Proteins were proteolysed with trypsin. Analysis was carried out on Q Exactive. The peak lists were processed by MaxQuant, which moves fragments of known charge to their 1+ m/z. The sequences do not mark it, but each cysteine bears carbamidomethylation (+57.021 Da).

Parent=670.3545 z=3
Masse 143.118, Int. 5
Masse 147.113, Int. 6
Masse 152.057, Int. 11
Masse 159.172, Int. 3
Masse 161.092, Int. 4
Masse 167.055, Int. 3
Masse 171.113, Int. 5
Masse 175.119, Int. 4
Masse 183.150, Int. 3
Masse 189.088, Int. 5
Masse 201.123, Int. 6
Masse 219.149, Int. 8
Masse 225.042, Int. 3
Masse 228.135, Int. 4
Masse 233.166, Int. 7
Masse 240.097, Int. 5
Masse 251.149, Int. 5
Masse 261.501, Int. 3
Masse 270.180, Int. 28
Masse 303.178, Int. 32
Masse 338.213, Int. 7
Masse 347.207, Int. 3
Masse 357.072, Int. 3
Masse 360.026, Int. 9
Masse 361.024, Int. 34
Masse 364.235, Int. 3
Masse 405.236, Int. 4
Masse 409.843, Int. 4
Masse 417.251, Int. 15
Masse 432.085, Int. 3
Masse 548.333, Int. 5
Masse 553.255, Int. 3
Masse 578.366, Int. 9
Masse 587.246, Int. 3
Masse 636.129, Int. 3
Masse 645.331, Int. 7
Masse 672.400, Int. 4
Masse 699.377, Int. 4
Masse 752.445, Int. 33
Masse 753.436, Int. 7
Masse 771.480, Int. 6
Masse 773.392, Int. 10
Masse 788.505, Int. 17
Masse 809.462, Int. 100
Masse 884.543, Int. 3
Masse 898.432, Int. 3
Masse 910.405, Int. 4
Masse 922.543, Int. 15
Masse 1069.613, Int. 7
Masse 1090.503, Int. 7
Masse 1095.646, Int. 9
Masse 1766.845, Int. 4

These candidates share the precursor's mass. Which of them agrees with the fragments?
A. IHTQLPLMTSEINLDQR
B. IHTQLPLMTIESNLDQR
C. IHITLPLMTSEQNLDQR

Candidate C.

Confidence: secure
Peaks accounted for: 175.119 is y1, 303.178 is y2, 645.331 is y5, 773.392 is y6, 1090.503 is y9, 251.149 is b2, 364.235 is b3, 578.366 is b5, 338.213 is b6++, 788.505 is b7